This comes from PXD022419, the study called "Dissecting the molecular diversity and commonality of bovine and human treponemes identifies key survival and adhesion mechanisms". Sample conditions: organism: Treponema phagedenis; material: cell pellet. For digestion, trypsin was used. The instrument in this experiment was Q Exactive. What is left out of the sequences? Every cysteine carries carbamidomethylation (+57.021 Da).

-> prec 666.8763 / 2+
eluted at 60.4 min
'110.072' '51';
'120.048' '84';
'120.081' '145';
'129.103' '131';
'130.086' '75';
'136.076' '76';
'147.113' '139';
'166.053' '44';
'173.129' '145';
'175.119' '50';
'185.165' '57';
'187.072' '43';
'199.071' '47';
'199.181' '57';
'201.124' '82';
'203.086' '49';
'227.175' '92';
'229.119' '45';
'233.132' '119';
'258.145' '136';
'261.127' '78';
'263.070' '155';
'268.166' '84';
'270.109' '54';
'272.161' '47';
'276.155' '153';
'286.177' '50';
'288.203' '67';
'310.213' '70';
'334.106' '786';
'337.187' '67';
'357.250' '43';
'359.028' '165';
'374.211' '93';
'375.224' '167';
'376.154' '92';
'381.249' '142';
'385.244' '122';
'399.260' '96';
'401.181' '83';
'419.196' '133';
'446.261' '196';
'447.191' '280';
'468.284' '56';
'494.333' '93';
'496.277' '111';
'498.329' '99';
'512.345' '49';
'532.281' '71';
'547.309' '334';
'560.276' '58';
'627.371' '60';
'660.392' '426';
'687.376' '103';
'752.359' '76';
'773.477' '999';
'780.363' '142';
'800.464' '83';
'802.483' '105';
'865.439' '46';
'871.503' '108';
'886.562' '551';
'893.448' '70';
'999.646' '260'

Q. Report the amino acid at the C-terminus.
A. K, that is, lysine.

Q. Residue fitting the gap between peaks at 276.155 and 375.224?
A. The step is 99.069; valine (V) has residue mass 99.068 and matches it.

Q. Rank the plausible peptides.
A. {"ADM(ox)LIILTAVEK": "confident, 99%"}

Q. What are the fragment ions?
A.
129.103,y1-H2O
130.086,y1-NH3
147.113,y1
187.072,b2
199.181,int LI-CO
201.124,int VE-CO
227.175,int LI
229.119,int VE
233.132,int M(ox)L-CO
258.145,y2-H2O
261.127,int M(ox)L
263.070,int DM(ox)
268.166,int LTA-H2O
270.109,b3-CH4SO
272.161,int TAV
276.155,y2
286.177,int LTA
334.106,b3
374.211,int M(ox)LI
375.224,y3
376.154,int DM(ox)L
385.244,int LTAV
399.260,int ILTA
419.196,a4
446.261,y4
447.191,b4
496.277,b5-CH4SO
532.281,a5
547.309,y5
560.276,b5
660.392,y6
773.477,y7
886.562,y8
999.646,y9